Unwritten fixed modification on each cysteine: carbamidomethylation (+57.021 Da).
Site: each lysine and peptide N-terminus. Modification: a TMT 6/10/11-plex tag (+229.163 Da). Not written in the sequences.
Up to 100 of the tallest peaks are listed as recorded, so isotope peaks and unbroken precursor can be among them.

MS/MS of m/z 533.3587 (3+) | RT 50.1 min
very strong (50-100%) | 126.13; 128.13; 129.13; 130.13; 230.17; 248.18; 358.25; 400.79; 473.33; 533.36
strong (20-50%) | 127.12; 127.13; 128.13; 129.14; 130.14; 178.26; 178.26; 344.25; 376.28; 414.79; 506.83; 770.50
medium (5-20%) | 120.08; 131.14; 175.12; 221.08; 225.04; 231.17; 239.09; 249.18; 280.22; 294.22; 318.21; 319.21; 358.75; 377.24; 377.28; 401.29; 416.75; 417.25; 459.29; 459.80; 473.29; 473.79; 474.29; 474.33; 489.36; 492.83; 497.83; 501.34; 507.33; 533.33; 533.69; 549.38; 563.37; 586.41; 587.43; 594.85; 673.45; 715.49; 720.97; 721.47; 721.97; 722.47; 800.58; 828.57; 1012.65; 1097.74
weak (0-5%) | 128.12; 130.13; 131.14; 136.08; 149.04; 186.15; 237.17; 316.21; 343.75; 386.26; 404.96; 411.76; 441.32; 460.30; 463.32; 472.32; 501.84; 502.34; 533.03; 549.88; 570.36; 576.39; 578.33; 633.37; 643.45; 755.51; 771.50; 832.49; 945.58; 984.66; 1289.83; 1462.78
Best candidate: KQLPSIPK, probability 99%
Chemical formula: C66[13C]12H135N14[15N]3O17
Calculated mass: 1597.0535 Da
Intensity explained: 63%
Backbone bonds with an ion: 7 of 7
Stretches of unproven order: none
Matched peaks: 126.13 tag reporter; 127.12 tag reporter; 127.13 tag reporter; 128.12 tag reporter; 128.13 tag reporter; 128.13 tag reporter; 129.13 tag reporter; 129.14 tag reporter; 130.13 tag reporter; 130.13 tag reporter; 130.14 tag reporter; 131.14 tag reporter; 131.14 tag reporter; 230.17 whole tag; 231.17 whole tag iso1; 237.17 y_2²⁺; 294.22 b_1²⁺; 358.25 b_2²⁺; 358.75 b_2²⁺ iso1; 376.28 y_1; 377.24 y_5-NH3²⁺; 377.28 y_1 iso1; 414.79 b_3²⁺; 463.32 b_4²⁺; 473.33 y_2; 474.33 y_2 iso1; 497.83 b_5-H2O²⁺; 506.83 b_5²⁺; 507.33 b_5²⁺ iso1; 533.36 prec³⁺; 533.69 prec³⁺ iso1; 563.37 b_6²⁺; 586.41 y_3; 587.43 b_1; 673.45 y_4; 715.49 b_2; 770.50 y_5; 771.50 y_5 iso1; 800.58 a_3; 828.57 b_3; 984.66 a_5; 1012.65 b_5

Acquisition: In terms of species, the sample is from Cricetulus griseus. The sample: tmt channels: CHO-K1-IgG cells, CHL-YN-IgG cells, lung tissue (triplicates); fraction: 23. The proteins were cleaved with trypsin. Instrument: Orbitrap Fusion Lumos (fragmentation by HCD).